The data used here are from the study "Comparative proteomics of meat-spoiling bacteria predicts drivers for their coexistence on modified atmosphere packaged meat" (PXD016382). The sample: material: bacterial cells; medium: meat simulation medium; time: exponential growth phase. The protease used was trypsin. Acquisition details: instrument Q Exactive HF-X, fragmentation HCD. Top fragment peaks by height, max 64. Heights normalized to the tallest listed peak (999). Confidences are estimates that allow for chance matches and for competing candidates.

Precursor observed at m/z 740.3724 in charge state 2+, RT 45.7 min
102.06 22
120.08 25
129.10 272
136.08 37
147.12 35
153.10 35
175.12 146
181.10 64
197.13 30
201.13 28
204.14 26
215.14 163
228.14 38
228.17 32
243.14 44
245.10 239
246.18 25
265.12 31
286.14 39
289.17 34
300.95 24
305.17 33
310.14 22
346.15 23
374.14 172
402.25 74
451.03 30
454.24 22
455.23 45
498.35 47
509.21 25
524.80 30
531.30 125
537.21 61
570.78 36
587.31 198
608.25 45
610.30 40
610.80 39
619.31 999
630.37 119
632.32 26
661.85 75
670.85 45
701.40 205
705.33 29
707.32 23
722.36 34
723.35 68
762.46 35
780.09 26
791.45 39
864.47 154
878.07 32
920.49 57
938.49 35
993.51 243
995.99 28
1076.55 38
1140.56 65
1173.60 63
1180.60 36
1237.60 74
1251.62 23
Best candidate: ELPM[Oxidation]EYAVELNR (confident)
Mods: oxidation on M4 | Precursor error: +15.3 ppm | Matched intensity: 70% | Cleavages seen: 10 of 11 | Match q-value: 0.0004 | Measured neutral mass: 1478.730 Da | Order not fixed by the main ion series: E1-L2
Peak annotations:
- 619.31: y10^2
- 993.51: y8
- 245.10: int(PM[Oxidation])
- 701.40: y6
- 587.31: y10-CH4SO^2
- 374.14: int(PM[Oxidation]E)
- 215.14: a2
- 864.47: y7
- 175.12: y1
- 531.30: y4
- 630.37: y5
- 402.25: y3
- 1237.60: y10
- 1140.56: y9
- 1173.60: y10-CH4SO
- 537.21: int(PM[Oxidation]EY)
- 608.25: int(PM[Oxidation]EYA)
- 243.14: b2
- 610.30: y10-H2O^2
- 610.80: y10-NH3^2
- 228.14: int(LN)
- 1076.55: y9-CH4SO
- 136.08: imm(Y)
- 570.78: y9^2
- 289.17: y2
- 707.32: int(PM[Oxidation]EYAV)
- 102.06: a1